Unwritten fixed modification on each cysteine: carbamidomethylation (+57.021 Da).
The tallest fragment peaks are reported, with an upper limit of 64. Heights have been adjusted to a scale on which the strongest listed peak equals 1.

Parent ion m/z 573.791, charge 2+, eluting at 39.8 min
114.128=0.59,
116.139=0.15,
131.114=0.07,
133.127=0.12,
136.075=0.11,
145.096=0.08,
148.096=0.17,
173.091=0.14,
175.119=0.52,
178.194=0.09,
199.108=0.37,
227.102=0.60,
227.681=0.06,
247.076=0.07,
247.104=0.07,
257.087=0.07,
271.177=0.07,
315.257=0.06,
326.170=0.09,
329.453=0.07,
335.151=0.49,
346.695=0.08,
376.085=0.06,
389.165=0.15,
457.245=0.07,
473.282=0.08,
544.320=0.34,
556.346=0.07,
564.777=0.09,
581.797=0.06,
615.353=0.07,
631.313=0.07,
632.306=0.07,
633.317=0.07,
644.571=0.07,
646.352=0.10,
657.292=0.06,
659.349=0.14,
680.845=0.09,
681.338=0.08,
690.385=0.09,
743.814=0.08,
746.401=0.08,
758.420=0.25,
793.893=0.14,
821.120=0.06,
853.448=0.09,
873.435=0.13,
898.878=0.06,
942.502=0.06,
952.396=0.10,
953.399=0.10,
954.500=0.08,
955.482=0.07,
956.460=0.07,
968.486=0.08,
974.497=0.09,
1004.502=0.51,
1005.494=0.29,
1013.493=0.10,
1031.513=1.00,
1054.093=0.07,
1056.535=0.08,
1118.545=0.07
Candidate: [Dimethyl]-SGTDVDAANLR (confidence 90%)
PTMs: dimethylation on the N-terminus
Formula: C46H79N15O19
Calculated mass: 1145.5677 Da
Intensity explained: 33%
Backbone bonds with an ion: 8 of 10
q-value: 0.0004
Protein's organism: Mus musculus
Neutral mass: 1145.567 Da
Fragment matches: a2+ at 145.096; b2+ at 173.091; y1+ at 175.119; y2-NH3+ at 271.177; b4+ at 389.165; y4+ at 473.282; y5+ at 544.320; prec-H2O++ at 564.777; y6+ at 659.349; y7+ at 758.420; y8+ at 873.435; y9+ at 974.497; y10-H2O+ at 1013.493; y10+ at 1031.513

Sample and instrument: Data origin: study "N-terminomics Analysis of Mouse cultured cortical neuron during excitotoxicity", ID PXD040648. Species: Mus musculus. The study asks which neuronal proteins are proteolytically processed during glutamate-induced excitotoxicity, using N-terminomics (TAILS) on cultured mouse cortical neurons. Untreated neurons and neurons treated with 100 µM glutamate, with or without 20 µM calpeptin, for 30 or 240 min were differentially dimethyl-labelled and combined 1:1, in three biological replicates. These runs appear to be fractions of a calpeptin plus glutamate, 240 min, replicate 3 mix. Conditions of this sample: strain: C57BL/6; material: primary cortical neurons (embryonic, 7 days in vitro); medium: neurobasal medium with B27; extract: N-terminal peptide enrichment (TAILS); fraction: fraction 1. The proteins were cleaved with trypsin. Recorded with HCD fragmentation (instrument: LTQ Orbitrap).